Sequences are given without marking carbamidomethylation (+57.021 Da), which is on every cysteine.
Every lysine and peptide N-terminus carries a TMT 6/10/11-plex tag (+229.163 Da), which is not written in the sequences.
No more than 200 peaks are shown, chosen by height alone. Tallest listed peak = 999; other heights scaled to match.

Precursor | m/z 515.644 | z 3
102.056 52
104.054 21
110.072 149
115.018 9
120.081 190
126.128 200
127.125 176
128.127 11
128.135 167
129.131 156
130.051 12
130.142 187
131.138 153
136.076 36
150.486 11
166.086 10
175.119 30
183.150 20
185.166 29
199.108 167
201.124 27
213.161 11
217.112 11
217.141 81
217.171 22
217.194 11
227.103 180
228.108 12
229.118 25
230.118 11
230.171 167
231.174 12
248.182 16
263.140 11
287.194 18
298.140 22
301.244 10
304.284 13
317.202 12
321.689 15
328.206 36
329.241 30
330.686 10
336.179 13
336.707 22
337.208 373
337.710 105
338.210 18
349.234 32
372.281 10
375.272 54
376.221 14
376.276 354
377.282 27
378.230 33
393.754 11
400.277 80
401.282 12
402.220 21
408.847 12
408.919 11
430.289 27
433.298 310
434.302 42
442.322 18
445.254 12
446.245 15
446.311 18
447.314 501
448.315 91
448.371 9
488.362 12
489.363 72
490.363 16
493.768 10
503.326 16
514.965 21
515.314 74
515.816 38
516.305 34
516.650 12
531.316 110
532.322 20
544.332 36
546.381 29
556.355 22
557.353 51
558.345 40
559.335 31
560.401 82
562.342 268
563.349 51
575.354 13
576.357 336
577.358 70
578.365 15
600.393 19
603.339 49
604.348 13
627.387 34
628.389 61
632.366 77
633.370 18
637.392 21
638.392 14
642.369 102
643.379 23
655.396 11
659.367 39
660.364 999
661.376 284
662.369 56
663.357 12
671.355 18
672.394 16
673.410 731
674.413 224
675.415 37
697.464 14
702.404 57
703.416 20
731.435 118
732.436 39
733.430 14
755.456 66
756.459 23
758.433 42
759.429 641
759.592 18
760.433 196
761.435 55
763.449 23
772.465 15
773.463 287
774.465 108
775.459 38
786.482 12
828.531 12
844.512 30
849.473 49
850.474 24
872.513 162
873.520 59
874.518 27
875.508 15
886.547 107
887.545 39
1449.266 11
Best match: GLMEVLPEAK
Confidence: very high, 99%
Explained intensity: 65%
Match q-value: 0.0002
Source protein: ADP-ribosylhydrolase ARH1 (Adprh, Q02589)
Protein's organism: Rattus norvegicus
Peak assignments:
660.364,b4+
673.410,y4+
759.429,b5+
447.314,y2+
337.208,y4++
376.276,y1+
576.357,y3+
674.413,y4+ 13C
126.128,reporter
760.433,b5+ 13C
130.142,reporter
227.103,internal-PE
127.125,reporter
230.171,whole tag
199.108,internal-PE-CO
128.135,reporter
872.513,b6+
129.131,reporter
131.138,reporter
731.435,a5+
531.316,b3+
337.710,y4++ 13C
448.315,y2+ 13C
400.277,b2+
632.366,a4+
577.358,y3+ 13C
873.520,b6+ 13C
761.435,b5+ 13C2
102.056,imm E
558.345,y3-H2O+
732.436,a5+ 13C
675.415,y4+ 13C2
328.206,y4-H2O++
559.335,y3-NH3+
844.512,a6+
185.166,internal-VL-CO
430.289,y2-NH3+
874.518,b6+ 13C2
201.124,internal-EV-CO
377.282,y1+ 13C
229.118,internal-EV
298.140,internal-PEA
104.054,imm M
532.322,b3+ 13C
287.194,b1+
633.370,a4+ 13C
338.210,y4++ 13C2
503.326,a3+
578.365,y3+ 13C2
231.174,whole tag 13C
401.282,b2+ 13C
228.108,internal-PE 13C
393.754,y5++
213.161,internal-VL
655.396,y4-H2O+
128.127,reporter
372.281,a2+

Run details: The sample derives from Rattus norvegicus. The sample: material: adenohypophysis; multiplexed conditions: negative control and GnRH (gonadorelin) treated. Enzyme: trypsin. These are HCD spectra acquired on Q Exactive HF.